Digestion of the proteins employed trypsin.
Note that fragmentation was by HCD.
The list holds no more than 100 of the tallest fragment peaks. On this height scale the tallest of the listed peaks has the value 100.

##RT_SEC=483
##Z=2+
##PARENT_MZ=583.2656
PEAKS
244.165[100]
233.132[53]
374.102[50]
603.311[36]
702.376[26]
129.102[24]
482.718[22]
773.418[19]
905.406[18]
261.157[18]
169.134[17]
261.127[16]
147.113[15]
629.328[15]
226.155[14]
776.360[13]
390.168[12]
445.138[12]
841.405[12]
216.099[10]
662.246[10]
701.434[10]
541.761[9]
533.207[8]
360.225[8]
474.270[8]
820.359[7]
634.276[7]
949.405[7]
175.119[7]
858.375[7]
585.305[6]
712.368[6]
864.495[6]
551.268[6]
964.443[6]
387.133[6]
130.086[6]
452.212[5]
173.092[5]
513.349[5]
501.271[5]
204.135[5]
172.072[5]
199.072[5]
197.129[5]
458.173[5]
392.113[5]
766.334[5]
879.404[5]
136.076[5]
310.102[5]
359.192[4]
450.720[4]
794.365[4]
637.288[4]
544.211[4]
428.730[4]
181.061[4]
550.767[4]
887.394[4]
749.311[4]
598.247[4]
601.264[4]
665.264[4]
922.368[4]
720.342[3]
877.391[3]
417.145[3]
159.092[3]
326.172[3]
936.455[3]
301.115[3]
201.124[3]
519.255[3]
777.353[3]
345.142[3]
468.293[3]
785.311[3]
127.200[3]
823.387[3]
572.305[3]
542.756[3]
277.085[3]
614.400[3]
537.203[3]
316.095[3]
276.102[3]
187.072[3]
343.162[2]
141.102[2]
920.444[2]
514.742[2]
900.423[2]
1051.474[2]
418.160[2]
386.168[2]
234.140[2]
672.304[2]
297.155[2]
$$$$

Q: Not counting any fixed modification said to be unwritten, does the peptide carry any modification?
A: Yes, specifically oxidation on M1 and oxidation on M4.

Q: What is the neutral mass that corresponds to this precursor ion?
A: Neutral mass = 2 × (m/z − 1.00728) = 1164.517 Da.

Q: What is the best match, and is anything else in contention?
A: M(ox)IEM(ox)GAAADPK, 0.99

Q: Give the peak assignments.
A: y1-18 129.102; y1-17 130.086; y1 147.113; b2-64 197.129; y2-18 226.155; a2 233.132; y2 244.165; b2 261.127; int(M(ox)GA) 276.102; b3-64 326.172; y3 359.192; b3 390.168; y5 501.271; b4 537.203; parent-64^2 551.268; y6 572.305; b6-64 601.264; y7 629.328; b6 665.264; b7-64 672.304; y8-64 712.368; y8 776.360; y9-64 841.405; y9-18 887.394; y9 905.406; b9 922.368

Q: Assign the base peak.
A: m/z 244.165 = y2; the last 2 residues (PK), charge 1+.

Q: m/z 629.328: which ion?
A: It is y7 at m/z 629.328: the last 7 residues (GAAADPK), charge 1+.